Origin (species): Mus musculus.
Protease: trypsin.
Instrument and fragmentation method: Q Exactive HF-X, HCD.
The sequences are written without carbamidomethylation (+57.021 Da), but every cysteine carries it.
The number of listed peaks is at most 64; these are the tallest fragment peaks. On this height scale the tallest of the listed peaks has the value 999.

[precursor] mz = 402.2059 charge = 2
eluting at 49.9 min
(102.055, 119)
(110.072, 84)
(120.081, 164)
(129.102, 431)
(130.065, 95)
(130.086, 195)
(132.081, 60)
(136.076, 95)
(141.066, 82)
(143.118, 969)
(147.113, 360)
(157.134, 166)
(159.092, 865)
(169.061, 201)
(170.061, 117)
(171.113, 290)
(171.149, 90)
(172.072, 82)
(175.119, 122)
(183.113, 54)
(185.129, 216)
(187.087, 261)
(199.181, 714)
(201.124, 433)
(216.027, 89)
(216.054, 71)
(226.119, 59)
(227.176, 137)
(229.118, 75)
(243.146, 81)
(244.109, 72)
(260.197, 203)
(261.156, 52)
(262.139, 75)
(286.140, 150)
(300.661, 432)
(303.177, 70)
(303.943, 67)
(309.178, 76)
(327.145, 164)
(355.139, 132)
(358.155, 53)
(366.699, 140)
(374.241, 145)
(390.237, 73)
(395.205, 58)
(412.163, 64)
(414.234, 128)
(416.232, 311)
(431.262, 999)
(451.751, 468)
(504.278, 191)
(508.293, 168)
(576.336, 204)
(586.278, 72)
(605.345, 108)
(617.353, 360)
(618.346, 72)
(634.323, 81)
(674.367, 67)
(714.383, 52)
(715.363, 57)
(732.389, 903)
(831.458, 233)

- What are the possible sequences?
  * EGWGNLK: confident, 99%

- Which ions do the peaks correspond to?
  a1 (102.055), y1-H2O (129.102), y1-NH3 (130.086), y1 (147.113), W immonium (159.092), b2-H2O (169.061), y2 (260.197), y5-NH3 2+ (300.661), y5 2+ (309.178), b3-H2O (355.139), internal WGN (358.155), y3 (374.241), b4-H2O (412.163), y4-NH3 (414.234), y4 (431.262), y5 (617.353), y6 (674.367)

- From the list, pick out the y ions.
  y1, y2, y3, y4, y5 and y6.